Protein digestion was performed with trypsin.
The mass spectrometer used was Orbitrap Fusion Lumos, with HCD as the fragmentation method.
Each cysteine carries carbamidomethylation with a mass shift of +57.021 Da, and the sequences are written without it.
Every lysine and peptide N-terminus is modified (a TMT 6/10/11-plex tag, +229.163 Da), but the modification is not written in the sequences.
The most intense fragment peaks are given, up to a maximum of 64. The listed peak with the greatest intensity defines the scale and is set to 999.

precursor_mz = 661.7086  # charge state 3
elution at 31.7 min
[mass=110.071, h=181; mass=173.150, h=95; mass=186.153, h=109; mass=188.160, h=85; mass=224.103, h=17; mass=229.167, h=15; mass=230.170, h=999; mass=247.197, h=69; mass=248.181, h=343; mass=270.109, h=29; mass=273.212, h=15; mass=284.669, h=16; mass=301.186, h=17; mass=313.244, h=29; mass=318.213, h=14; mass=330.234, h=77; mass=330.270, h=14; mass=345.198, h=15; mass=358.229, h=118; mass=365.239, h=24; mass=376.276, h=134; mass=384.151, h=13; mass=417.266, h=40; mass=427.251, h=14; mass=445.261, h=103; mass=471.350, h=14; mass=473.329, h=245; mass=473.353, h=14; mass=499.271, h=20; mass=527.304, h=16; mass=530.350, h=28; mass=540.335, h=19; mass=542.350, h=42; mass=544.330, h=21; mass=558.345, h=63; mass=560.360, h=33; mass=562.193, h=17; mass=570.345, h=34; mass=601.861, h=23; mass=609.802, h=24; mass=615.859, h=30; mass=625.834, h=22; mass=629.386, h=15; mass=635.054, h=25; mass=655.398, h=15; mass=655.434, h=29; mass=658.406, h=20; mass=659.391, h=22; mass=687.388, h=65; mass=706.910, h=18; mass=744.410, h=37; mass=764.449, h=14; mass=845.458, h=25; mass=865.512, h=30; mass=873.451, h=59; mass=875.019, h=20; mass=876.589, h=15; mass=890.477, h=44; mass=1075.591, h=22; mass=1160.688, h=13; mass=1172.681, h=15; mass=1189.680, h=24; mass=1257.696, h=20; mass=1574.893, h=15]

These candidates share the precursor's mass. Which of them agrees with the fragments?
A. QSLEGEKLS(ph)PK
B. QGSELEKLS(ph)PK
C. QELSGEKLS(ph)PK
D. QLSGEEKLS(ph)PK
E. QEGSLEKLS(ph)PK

QSLEGEKLS(ph)PK, listed as A.

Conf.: almost certain
Interpreted peaks: [(230.170, "intact tag"), (330.234, "a1"), (358.229, "b1"), (376.276, "y1"), (417.266, "a2"), (427.251, "b2-H2O"), (445.261, "b2"), (473.329, "y2"), (530.350, "a3"), (540.335, "b3-H2O"), (542.350, "y3-H3PO4"), (544.330, "internal-GEK"), (558.345, "b3"), (615.859, "b7(2+)"), (655.434, "y4-H3PO4"), (659.391, "a4"), (687.388, "b4"), (706.910, "b9-H3PO4(2+)"), (744.410, "b5"), (845.458, "a6"), (873.451, "b6")]